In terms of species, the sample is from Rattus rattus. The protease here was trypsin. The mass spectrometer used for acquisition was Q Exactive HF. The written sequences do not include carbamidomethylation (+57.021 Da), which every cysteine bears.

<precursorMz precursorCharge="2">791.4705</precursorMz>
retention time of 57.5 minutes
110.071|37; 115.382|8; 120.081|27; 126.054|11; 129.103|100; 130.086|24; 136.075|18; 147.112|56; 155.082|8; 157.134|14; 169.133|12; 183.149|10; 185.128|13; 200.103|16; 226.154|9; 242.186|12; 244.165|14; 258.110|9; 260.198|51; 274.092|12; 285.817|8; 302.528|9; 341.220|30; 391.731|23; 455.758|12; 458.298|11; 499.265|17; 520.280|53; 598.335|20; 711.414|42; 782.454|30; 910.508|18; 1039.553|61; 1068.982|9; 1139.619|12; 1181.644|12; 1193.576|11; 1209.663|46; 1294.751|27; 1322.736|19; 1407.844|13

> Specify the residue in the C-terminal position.
K (lysine).

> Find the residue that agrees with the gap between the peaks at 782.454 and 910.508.
The gap comes to 128.054. The residue that fits is glutamine (Q), residue mass 128.059.

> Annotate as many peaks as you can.
129.103 y(1)-H2O
130.086 y(1)-NH3
147.112 y(1)
157.134 LA-CO internal
185.128 LA internal
200.103 AQ internal
242.186 y(2)-H2O
258.110 QE internal
260.198 y(2)
391.731 b(7)^2
455.758 b(8)^2
499.265 b(4)
520.280 b(9)^2
598.335 b(5)
711.414 b(6)
782.454 b(7)
910.508 b(8)
1039.553 b(9)
1209.663 b(11)
1294.751 y(12)-NH3
1322.736 b(12)

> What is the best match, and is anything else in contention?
{"NRLDVLAQEVALLK": "99%"}

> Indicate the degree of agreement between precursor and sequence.
Using the theoretical m/z of 791.4698, one obtains an error of +0.9 ppm.

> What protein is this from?
Ribosomal RNA-processing protein 42 (Exosc7, A0ABK0M8G9, Rattus norvegicus), residues 288 to 301 (other genes whose proteins hold it: 1).

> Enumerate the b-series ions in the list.
b4, b5, b6, b7, b8, b9, b11 and b12.